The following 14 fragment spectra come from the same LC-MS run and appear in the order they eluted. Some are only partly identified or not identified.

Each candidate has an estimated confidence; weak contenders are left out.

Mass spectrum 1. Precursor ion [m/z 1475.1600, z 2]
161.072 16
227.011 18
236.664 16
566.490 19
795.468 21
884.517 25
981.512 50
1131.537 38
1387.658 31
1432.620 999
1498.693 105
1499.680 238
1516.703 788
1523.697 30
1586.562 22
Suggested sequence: unidentified

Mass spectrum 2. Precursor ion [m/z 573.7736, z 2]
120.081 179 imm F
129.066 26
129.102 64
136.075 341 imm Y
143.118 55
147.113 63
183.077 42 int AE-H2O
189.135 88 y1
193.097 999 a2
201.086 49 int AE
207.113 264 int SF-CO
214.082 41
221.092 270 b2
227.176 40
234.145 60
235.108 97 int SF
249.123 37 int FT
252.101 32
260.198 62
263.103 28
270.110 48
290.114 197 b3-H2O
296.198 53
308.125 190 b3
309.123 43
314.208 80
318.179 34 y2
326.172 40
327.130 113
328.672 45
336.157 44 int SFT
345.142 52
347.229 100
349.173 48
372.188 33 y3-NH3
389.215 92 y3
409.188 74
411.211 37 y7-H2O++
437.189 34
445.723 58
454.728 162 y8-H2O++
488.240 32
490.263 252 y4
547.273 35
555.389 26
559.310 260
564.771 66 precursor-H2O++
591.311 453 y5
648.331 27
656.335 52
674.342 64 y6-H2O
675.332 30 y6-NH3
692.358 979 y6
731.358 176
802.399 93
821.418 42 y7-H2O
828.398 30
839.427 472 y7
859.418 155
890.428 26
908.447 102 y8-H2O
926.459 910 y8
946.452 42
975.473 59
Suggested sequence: GYSFTTTAER[+14.0157]
Confidence in the match: high
Runners-up: GYSFTTTAE[+14.0157]R [very low]
Explained intensity: 74%

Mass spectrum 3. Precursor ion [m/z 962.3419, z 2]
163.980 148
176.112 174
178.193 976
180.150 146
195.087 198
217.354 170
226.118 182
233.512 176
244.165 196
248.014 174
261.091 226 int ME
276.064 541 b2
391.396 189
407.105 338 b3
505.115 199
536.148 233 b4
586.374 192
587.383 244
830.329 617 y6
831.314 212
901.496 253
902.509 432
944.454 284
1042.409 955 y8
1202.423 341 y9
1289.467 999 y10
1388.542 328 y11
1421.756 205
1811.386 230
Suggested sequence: C[+57.0215]DMEVSC[+57.0215]PDGYTC[+57.0215]C[+57.0215]R[+14.0157]
Confidence in the match: high
Explained intensity: 48%
Protein's organism: Homo sapiens

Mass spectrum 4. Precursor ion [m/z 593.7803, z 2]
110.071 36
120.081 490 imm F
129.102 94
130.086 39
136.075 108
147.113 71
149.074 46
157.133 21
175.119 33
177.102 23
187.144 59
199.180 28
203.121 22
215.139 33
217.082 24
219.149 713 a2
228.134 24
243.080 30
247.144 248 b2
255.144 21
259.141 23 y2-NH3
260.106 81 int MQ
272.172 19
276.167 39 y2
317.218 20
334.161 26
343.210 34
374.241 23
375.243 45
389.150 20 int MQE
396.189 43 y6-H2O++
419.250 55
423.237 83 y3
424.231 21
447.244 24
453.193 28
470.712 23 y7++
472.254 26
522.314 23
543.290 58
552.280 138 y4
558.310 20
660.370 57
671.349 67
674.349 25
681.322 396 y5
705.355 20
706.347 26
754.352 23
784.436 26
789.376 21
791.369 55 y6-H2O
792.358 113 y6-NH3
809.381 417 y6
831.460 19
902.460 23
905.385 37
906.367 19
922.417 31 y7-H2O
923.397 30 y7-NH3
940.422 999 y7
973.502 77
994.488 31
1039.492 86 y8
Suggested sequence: FVMQEEFSR[+14.0157]
Confidence in the match: moderate

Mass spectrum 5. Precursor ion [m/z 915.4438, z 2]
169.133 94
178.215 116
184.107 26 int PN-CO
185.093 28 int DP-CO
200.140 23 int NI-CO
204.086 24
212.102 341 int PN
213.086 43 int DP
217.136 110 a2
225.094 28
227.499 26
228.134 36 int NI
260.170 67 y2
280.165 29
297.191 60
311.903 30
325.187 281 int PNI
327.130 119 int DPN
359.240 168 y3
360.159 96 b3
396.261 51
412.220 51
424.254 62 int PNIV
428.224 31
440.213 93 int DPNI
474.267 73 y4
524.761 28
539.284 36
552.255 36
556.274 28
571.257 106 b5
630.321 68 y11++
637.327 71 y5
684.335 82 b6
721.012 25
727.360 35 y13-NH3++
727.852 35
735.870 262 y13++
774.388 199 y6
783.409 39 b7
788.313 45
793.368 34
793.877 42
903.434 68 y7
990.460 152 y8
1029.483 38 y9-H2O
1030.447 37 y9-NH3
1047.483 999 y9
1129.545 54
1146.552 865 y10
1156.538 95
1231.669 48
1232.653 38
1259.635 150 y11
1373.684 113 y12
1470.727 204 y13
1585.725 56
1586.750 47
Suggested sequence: IMDPNIVGSEHYDVAR[+14.0157]
Confidence in the match: high
Explained intensity: 81%
Protein's organism: Homo sapiens

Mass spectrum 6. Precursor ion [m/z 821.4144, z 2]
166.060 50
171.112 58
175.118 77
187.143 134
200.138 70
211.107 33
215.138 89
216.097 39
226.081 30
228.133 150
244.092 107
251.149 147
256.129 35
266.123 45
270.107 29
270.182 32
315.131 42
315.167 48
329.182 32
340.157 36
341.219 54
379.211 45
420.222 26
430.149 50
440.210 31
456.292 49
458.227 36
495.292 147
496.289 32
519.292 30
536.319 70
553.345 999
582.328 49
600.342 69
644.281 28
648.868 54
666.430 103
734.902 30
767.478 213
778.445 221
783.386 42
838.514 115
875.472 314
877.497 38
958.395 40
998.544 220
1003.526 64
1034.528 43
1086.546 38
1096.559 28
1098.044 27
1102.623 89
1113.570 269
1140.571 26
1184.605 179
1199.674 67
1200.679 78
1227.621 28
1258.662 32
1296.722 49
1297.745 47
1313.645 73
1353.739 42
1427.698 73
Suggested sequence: no reliable match

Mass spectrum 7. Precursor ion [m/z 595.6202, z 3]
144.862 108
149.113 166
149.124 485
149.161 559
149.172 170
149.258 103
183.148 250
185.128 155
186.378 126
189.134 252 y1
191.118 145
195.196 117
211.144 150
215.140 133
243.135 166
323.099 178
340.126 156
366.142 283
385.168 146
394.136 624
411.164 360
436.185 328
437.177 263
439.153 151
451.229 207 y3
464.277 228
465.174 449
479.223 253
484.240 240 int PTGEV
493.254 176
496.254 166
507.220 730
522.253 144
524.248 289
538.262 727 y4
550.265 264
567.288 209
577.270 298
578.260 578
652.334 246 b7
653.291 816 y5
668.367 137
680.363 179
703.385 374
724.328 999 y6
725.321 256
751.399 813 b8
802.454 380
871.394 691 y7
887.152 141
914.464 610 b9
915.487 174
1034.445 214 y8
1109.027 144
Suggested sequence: APVPTGEVYFADSFDR[+14.0157]
Confidence in the match: moderate
Runners-up: APVPTGEVYFADSFD[+14.0157]R [very low]
Protein's organism: Homo sapiens

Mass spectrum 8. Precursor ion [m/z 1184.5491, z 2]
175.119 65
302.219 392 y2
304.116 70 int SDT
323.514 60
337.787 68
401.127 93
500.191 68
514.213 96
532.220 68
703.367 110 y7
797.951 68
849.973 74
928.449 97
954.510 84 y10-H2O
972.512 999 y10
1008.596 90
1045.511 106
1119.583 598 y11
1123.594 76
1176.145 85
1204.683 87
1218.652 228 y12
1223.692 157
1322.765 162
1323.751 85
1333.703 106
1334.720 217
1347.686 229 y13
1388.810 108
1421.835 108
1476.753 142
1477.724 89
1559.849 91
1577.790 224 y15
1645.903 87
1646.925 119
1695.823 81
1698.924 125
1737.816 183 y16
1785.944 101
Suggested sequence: VDSDTLC[+57.0215]TEEVFPTAGAGTDLR[+14.0157]
Confidence in the match: very low
Runners-up: VDSDTLC[+57.0215]TEEVFPTAGAGTD[+14.0157]LR [very low]

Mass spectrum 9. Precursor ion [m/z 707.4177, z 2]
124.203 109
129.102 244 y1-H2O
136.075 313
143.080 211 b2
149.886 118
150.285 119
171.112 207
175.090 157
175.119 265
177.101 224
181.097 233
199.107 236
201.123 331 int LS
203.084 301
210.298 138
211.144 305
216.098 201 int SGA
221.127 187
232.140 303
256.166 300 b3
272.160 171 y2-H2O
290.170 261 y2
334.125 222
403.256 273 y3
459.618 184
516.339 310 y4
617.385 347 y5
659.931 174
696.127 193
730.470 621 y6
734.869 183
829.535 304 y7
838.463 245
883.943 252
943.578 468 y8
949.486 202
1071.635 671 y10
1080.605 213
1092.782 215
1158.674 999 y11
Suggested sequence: AALSGANVLTLIE[+14.0157]K
Confidence in the match: high
Explained intensity: 52%
Protein's organism: Homo sapiens

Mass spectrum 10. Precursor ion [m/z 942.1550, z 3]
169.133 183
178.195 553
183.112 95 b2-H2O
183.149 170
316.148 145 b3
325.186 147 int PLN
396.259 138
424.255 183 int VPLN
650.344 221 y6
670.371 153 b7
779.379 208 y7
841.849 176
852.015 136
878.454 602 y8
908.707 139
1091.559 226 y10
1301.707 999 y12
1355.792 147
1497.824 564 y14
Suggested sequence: LSDALAVEDDQVAPVPLNVVETSSSVR[+14.0157]
Confidence in the match: very low

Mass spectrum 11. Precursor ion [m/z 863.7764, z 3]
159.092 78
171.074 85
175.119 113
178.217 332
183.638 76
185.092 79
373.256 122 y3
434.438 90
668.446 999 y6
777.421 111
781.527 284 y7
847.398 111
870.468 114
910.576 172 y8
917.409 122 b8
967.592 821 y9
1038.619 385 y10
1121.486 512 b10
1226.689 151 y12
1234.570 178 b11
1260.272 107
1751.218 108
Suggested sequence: TFSHELSDFGLESTAGEIPVVAIR[+14.0157]
Confidence in the match: very low

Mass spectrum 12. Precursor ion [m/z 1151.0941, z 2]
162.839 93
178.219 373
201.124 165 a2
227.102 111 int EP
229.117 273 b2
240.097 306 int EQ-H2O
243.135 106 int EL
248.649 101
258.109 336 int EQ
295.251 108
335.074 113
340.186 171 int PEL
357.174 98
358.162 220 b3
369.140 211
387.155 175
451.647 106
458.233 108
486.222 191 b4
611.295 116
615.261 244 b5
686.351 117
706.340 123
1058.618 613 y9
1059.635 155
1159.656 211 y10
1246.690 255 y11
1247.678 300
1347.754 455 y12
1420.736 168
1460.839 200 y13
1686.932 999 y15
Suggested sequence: VEEQEPELTSTPNFVVE[+14.0157]VIK
Confidence in the match: very low

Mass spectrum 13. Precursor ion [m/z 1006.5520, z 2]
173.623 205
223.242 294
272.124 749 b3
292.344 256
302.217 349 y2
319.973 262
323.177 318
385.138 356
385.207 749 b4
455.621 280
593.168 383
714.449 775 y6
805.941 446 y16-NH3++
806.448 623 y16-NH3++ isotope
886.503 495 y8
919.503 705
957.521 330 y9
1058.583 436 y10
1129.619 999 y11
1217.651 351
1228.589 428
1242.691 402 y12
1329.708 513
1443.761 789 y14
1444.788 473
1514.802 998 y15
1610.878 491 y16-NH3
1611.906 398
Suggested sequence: AAELIANSLATAGDGLIELR[+14.0157]
Confidence in the match: moderate
Runners-up: AAELIANSLATAGDGLIE[+14.0157]LR [very low]
Protein's organism: Homo sapiens

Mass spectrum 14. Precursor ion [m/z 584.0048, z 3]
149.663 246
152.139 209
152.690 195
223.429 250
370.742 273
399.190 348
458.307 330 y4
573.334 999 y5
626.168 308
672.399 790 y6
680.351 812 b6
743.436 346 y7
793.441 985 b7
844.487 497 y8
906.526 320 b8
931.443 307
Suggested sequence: C[+39.9949]RPAVLLLTAVDLLGR
Confidence in the match: very low

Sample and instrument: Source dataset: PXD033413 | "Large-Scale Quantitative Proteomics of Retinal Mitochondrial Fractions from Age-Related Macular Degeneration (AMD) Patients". The sample analysed here came from Homo sapiens. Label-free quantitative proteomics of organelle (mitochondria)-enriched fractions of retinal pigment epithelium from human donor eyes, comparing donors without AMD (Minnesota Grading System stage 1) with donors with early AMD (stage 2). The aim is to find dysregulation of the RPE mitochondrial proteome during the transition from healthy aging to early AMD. Experimental condition: material: retinal pigment epithelium, organelle-enriched fraction; clinical group: early AMD (Minnesota Grading System stage 2). Digestion protease: trypsin. Spectra from Orbitrap Fusion Lumos.